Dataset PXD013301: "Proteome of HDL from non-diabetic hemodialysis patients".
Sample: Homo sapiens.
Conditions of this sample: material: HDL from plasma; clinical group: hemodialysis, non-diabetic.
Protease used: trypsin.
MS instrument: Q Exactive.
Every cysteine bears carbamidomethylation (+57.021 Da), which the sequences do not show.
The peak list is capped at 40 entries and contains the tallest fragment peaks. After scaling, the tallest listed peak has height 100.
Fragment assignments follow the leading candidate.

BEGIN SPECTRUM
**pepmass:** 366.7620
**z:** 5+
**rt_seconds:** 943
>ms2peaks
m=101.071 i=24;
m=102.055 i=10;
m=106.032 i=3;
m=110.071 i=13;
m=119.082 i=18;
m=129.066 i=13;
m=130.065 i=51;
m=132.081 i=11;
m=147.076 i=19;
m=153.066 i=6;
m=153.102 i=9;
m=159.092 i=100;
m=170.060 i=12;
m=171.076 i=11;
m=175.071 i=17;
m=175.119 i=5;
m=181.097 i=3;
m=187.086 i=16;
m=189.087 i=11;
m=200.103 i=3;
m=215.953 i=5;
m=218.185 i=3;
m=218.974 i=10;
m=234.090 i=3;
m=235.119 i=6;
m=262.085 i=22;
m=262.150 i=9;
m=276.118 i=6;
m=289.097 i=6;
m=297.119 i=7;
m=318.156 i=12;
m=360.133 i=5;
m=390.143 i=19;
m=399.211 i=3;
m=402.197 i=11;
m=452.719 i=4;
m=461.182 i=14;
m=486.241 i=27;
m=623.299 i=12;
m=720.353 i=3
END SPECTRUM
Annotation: y1 +R (175.119); y2 +S (262.150); y3 +H (399.211); b2 +TC (262.085); b3 +Q (390.143); b4 +A (461.182); a2 (234.090); int CQA (360.133); imm. Q (101.071); imm. H (110.071); imm. W (159.092)
Possible peptides:
#1 TCQAWSSM(ox)TPHQHSR (90%)
Modifications: oxidation on M8 | Elemental formula: C74H112N26O25S2 | Theoretical neutral mass: 1828.7733 Da | Precursor mass error: +0.2 ppm | Matched intensity: 40% | Measured neutral mass: 1828.774 Da | Residues whose order the peaks leave open: T1-C2, W5-Q12